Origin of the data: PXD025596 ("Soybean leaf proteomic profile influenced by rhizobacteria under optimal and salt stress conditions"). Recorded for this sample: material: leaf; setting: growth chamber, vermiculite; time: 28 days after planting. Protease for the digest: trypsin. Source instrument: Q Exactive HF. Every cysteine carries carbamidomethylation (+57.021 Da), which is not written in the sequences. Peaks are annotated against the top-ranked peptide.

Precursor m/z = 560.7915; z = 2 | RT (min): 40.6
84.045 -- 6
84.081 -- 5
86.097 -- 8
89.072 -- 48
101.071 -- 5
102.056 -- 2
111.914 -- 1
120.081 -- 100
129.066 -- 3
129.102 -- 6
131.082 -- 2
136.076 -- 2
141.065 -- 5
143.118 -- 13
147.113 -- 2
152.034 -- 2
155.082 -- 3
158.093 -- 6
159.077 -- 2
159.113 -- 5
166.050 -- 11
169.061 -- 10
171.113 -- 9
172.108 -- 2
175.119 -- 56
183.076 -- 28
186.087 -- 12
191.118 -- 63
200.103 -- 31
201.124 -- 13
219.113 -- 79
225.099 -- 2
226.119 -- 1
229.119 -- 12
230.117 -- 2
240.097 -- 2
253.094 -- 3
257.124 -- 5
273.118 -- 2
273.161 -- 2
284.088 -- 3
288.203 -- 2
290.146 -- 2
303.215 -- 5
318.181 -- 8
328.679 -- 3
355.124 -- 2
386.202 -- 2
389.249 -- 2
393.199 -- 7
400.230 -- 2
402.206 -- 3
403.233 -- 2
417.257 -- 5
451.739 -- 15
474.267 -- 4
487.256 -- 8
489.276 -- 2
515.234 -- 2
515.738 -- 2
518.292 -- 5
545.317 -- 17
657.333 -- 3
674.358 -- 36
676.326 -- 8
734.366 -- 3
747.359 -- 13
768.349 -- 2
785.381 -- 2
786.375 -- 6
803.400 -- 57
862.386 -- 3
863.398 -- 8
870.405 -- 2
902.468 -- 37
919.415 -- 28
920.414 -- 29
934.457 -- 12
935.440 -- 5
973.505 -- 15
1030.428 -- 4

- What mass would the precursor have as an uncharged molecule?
  Subtract 1.00728 from the m/z and multiply the result by 2: 1119.568 Da.

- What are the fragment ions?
    175.119 y1 +R
  303.215 y2 +K
  417.257 y3 +N
  545.317 y4 +Q
  273.161 y4 2+
  674.358 y5 +E
  803.400 y6 +E
  402.206 y6 2+
  902.468 y7 +V
  451.739 y7 2+
  973.505 y8 +A
  487.256 y8 2+
  219.113 b2 +FA
  318.181 b3 +V
  158.093 y1-NH3
  400.230 y3-NH3
  657.333 y5-NH3
  328.679 y5-H2O 2+
  786.375 y6-NH3
  393.199 y6-H2O 2+
  191.118 a2
  143.118 int AV-CO
  171.113 int AV
  201.124 int VE-CO
  229.119 int VE
  84.045 imm E-H2O
  84.081 imm K-NH3
  101.071 imm Q
  102.056 imm E
  120.081 imm F

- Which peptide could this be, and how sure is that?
  FAVEEQNKR
Probability correct: 0.99
Lower-ranked matches: none
Probable co-eluting peptide: AQGDADSALDR (2+), giving b2 200.103, b3 257.124, y2 290.146, y3 403.233, y4 474.267, y6 676.326, y7 747.359, y8 862.386, y9 919.415